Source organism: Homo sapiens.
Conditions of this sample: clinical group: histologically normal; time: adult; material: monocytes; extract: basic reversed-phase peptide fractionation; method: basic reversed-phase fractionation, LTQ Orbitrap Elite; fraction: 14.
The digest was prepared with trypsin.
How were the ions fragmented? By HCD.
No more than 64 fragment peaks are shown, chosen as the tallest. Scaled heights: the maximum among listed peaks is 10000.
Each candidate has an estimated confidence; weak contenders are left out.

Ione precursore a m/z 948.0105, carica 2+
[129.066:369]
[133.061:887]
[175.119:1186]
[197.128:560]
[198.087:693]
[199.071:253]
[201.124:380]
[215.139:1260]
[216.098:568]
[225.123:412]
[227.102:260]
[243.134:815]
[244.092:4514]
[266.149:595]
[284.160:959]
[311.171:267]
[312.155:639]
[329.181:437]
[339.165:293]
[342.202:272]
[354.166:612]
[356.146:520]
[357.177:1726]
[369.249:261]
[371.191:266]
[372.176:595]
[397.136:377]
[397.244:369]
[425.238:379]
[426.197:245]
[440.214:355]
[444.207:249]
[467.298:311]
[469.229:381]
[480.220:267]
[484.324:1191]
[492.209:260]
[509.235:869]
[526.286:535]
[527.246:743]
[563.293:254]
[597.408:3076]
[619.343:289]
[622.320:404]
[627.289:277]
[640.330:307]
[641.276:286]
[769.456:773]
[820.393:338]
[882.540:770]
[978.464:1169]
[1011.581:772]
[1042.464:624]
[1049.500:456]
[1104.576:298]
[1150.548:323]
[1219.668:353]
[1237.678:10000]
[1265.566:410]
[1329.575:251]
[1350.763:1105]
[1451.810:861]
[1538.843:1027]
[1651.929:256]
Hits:
1. N(+0.98)QLSTLPEELGDLPLVR - 50%
2. NQ(+0.98)LSTLPEELGDLPLVR - 45%
Species: Homo sapiens
Ion assignments, assuming the first:
ion	m/z
y1	175.119
internal TL-H2O	197.128
internal LS	201.124
internal TL	215.139
a2	216.098
internal EL-H2O	225.123
internal PE	227.102
internal EL	243.134
b2	244.092
a3	329.181
b3-H2O	339.165
internal EEL-H2O	354.166
internal PEE	356.146
b3	357.177
internal EEL	372.176
b4-H2O	426.197
b4	444.207
y4-NH3	467.298
internal LPEE	469.229
y4	484.324
b5-H2O	527.246
y5	597.408
y11(2+)	619.343
b6-H2O	640.330
internal PEELGD	641.276
y7	769.456
y8	882.540
y9	1011.581
y11-H2O	1219.668
y11	1237.678
y12	1350.763
y13	1451.810
y14	1538.843
y15	1651.929